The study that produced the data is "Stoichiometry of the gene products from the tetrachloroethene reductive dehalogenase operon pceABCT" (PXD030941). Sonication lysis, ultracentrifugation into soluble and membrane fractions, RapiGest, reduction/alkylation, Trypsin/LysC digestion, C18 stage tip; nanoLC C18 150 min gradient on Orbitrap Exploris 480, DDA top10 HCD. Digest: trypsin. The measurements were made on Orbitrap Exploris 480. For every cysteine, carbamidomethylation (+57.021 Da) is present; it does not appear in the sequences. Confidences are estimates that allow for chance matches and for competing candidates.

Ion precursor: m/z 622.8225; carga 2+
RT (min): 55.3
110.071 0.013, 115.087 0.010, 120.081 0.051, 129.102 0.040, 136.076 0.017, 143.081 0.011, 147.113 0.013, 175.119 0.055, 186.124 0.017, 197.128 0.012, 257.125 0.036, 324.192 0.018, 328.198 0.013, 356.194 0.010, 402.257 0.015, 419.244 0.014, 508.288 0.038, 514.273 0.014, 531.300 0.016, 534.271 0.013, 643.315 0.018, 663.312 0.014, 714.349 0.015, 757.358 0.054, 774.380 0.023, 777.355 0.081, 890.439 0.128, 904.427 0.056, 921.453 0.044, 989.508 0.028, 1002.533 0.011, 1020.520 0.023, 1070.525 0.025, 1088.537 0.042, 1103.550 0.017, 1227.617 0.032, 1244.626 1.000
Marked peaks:
  175.119 y1
  402.257 y3
  531.300 y4
  774.380 y6
  921.453 y7
  1020.520 y8
  324.192 b3
  714.349 b6
  1070.525 b9
  514.273 y4-NH3
  643.315 y5-NH3
  757.358 y6-NH3
  904.427 y7-NH3
  197.128 a2
  120.081 immonium F
Sequences that fit:
  (pyro)-QIVFNEEARR [99%]
Calculated mass: 1243.6309 Da
Matched intensity: 22%
Bond coverage: 6 of 9
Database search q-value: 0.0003
Precursor neutral mass: 1243.630 Da
Order taken from the database: Q1-I2, N5-E6, A8-R9